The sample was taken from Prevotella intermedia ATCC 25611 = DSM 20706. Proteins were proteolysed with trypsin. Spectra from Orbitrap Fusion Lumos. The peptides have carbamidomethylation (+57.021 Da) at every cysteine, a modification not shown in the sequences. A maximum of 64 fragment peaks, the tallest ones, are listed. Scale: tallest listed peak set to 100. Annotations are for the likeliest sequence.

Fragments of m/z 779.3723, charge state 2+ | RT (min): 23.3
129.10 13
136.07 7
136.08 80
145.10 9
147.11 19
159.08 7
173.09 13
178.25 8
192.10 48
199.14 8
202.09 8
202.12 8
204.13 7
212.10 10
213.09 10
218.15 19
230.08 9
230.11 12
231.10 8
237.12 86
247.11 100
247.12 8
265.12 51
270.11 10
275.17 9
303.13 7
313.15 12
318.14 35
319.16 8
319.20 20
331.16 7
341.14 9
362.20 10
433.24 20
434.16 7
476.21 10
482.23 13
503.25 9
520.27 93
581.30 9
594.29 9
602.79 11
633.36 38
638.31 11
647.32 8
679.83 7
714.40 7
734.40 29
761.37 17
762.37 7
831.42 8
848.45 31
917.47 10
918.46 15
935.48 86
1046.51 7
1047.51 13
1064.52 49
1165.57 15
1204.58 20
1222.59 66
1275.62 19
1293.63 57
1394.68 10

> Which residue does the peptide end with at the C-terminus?
K, lysine.

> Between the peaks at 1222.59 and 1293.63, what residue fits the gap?
Delta = 71.04; match: alanine (A) (residue mass 71.04).

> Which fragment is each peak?
247.11 = b2-H2O, 520.27 = y5, 237.12 = a2, 935.48 = y9, 136.08 = imm(Y), 1222.59 = y12, 1293.63 = y13, 265.12 = b2, 1064.52 = y10, 633.36 = y6, 318.14 = b3-H2O, 848.45 = y8, 734.40 = y7, 433.24 = y4, 319.20 = y3, 1204.58 = y12-H2O, 1275.62 = y13-H2O, 147.11 = y1, 218.15 = y2, 1165.57 = y11, 173.09 = int(TA), 129.10 = y1-H2O, 230.11 = int(TAG), 602.79 = y12-H2O²⁺, 638.31 = y13-H2O²⁺, 213.09 = int(TE-H2O), 1394.68 = y14, 212.10 = int(TAG-H2O), 476.21 = b5-H2O, 917.47 = y9-H2O, 145.10 = int(TA-CO), 503.25 = y5-NH3, 231.10 = int(TE), 647.32 = y13²⁺, 831.42 = y8-NH3, 1046.51 = y10-H2O, 159.08 = int(GT), 303.13 = int(SNT), 331.16 = int(TAGT)

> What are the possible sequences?
YTAGTESNTISNTAK
Match confidence: 0.99
Other contenders: nothing close

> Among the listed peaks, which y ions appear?
y1, y2, y3, y4, y5, y6, y7, y8, y9, y10, y11, y12, y13 and y14.

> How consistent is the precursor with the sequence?
A theoretical m/z of 779.3732 puts the error at -1.1 ppm.